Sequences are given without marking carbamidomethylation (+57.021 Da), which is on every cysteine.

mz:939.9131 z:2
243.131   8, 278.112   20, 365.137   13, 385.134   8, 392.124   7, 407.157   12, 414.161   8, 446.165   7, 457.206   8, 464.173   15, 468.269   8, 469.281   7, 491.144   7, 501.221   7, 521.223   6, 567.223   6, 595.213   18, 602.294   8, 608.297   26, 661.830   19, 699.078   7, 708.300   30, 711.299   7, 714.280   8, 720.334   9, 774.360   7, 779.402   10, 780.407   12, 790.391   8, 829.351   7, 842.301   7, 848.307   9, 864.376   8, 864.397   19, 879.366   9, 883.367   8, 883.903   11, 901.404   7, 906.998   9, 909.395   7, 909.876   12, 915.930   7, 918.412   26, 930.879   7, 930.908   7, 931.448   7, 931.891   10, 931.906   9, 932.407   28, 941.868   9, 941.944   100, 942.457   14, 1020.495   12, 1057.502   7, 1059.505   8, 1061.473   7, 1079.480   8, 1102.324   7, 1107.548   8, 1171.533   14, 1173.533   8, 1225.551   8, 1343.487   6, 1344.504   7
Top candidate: NYEGMIDNYK(+43.01)SQVM(+15.99)K, probability 0.90
Elemental formula: C79H123N21O28S2
Error: -9.1 ppm
Explained intensity: 24%
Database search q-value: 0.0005
Measured neutral mass: 1877.812 Da
Stretches of unproven order: N1-Y2, D7-N8, S11-K15
Fragment assignments: 278.112 = b2, 407.157 = b3, 446.165 = b4-H2O, 464.173 = b4, 567.223 = a5, 595.213 = b5, 608.297 = y5, 708.300 = b6, 779.402 = y6, 930.908 = precursor-H2O^2, 942.457 = y7, 1171.533 = y9

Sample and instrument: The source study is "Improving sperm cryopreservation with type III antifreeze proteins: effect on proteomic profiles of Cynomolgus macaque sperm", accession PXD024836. Recorded for this sample: organism: Macaca fascicularis; material: sperm. The peptides result from digestion with trypsin. Mass spectrometer used: timsTOF Pro.